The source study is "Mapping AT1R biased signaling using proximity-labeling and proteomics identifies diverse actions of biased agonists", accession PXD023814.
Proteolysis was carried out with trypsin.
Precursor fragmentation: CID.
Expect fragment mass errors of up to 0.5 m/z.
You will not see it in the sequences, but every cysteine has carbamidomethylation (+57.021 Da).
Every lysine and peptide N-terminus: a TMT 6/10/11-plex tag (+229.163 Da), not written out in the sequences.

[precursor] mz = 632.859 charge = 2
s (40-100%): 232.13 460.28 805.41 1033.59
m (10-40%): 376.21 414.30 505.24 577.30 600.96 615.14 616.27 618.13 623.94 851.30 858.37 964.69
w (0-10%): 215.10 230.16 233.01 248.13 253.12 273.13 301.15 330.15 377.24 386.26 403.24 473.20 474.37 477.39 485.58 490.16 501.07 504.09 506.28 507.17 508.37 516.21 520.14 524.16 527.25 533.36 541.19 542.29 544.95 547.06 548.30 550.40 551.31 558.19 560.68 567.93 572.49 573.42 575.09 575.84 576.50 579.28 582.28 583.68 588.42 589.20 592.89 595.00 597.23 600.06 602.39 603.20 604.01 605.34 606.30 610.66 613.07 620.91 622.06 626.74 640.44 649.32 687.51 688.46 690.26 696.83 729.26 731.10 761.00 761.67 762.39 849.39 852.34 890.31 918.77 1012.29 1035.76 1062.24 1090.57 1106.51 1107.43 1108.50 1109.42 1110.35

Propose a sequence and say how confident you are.
AIYLDIDGR (very high)

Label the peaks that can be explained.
[(232.13, "y2 +GR"), (460.28, "y4 +ID"), (851.30, "y7 +YLD"), (964.69, "y8 +I"), (301.15, "b1 +A"), (414.30, "b2 +I"), (577.30, "b3 +Y"), (805.41, "b5 +LD"), (1033.59, "b7 +ID"), (1090.57, "b8 +G"), (215.10, "y2-NH3"), (330.15, "y3-NH3"), (558.19, "y5-NH3"), (273.13, "a1"), (386.26, "a2"), (623.94, "precursor-H2O(2+)"), (852.34, "y7 M+1")]

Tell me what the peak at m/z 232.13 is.
Assignment for m/z 232.13: y2, i.e. the last 2 residues (GR), charge 1+.

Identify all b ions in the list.
b1, b2, b3, b5, b7 and b8.

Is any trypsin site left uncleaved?
Missed sites: 0.

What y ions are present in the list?
y2, y4, y7 and y8.